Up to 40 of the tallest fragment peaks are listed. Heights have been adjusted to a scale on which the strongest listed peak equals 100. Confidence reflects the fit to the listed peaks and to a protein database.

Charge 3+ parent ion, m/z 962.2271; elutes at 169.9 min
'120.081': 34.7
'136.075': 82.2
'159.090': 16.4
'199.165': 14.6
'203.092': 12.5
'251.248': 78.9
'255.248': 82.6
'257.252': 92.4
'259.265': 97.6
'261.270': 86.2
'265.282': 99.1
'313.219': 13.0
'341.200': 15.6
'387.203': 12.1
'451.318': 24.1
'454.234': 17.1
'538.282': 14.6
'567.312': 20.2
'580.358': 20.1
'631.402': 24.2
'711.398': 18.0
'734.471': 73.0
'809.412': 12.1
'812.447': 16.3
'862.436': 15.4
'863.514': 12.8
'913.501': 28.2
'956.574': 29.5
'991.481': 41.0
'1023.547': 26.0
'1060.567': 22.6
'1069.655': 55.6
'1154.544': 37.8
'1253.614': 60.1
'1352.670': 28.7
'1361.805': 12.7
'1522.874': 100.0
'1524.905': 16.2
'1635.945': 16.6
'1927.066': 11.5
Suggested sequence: (+304.21)-VGGIPEVLPENLIILC(+57.02)EPSVK(+304.21), high, 90%
Mods: a TMTpro tag on the N-terminus, carbamidomethylation on C16 and a TMTpro tag on K21; Calculated monoisotopic mass: 2883.6640 Da; Error: -1.6 ppm; Order not fixed by the main ion series: V1-I4, P5-V7, P9-L12, P18-V20
Peak identities:
'120.081': 34.7 ?
'136.075': 82.2 ?
'159.090': 16.4 ?
'199.165': 14.6 ?
'203.092': 12.5 ?
'251.248': 78.9 ?
'255.248': 82.6 ?
'257.252': 92.4 ?
'259.265': 97.6 ?
'261.270': 86.2 ?
'265.282': 99.1 ?
'313.219': 13.0 ?
'341.200': 15.6 ?
'387.203': 12.1 ILC(+57.02) internal
'451.318': 24.1 y_1
'454.234': 17.1 ?
'538.282': 14.6 ?
'567.312': 20.2 PENLI internal
'580.358': 20.1 ?
'631.402': 24.2 b_4
'711.398': 18.0 ?
'734.471': 73.0 y_4
'809.412': 12.1 ?
'812.447': 16.3 ?
'862.436': 15.4 ?
'863.514': 12.8 y_5
'913.501': 28.2 ?
'956.574': 29.5 b_7
'991.481': 41.0 ?
'1023.547': 26.0 y_6
'1060.567': 22.6 ?
'1069.655': 55.6 b_8
'1154.544': 37.8 ?
'1253.614': 60.1 ?
'1352.670': 28.7 ?
'1361.805': 12.7 ?
'1522.874': 100.0 b_12
'1524.905': 16.2 ?
'1635.945': 16.6 b_13
'1927.066': 11.5 ?

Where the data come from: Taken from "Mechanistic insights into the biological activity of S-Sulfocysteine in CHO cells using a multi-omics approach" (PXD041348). The sample under study is from Cricetulus griseus. The sample: run type: fraction series; strain: CHO-K1 GS; material: cells; extract: tryptic peptides, high pH reversed-phase fraction; fraction: fraction 3. enzyme=trypsin. Acquisition instrument: timsTOF Pro.